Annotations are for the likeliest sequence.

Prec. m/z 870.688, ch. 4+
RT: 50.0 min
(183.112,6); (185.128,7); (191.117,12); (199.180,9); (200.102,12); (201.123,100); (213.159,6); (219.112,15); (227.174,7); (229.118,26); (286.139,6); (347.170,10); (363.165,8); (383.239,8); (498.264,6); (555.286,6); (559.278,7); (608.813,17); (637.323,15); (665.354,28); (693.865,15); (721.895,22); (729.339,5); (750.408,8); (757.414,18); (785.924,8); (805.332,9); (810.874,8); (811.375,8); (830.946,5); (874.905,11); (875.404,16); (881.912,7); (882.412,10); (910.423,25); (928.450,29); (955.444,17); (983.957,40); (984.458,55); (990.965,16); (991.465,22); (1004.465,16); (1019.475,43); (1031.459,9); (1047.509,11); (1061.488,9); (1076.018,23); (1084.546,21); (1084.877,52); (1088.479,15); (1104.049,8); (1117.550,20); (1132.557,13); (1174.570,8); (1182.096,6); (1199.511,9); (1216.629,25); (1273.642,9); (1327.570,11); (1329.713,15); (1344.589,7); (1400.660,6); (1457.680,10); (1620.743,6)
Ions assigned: int(AL) 185.128, int(AF-CO) 191.117, int(LI-CO) 199.180, int(AQ) 200.102, a2 201.123, int(LV) 213.159, int(AF) 219.112, int(LI) 227.174, b2 229.118, b3 286.139, int(FAQ) 347.170, int(AQY) 363.165, y3 383.239, y4 498.264, b10++ 559.278, b11++ 608.813, b12++ 665.354, b13++ 721.895, y11++ 729.339, b14++ 757.414, b7 805.332, y12++ 810.874, y12++ isotope 811.375, b15++ 830.946, y13++ 874.905, y13++ isotope 875.404, y14++ 910.423, y7 928.450, y15++ 983.957, y15++ isotope 984.458, b9 1004.465, y16++ 1019.475, y17++ 1076.018, y27+++ 1084.546, y27+++ isotope 1084.877, y8 1088.479, b10 1117.550, y18++ 1132.557, y19++ 1182.096, y9-NH3 1199.511, y10-NH3 1327.570, b12 1329.713, y10 1344.589, y11 1457.680, y12 1620.743
Candidate peptides:
#1 DLGEENFKALVLIAFAQYLQQC(+57.02)PFE(+57.02)DHVK (confidence 40%)
#2 DLGEENFKALVLIAFAQYLQQC(+57.02)PFED(+57.02)HVK (confidence 20%)
#3 DLGEENFKALVLIAFAQYLQQC(+57.02)PFEDH(+57.02)VK (confidence 10%)
Positional isomers that this scan does not fully resolve.
Precursor neutral mass: 3478.723 Da

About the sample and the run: Recorded for this sample: material: plasma. The protein sample was treated with trypsin for digestion. Fragmentation used: HCD.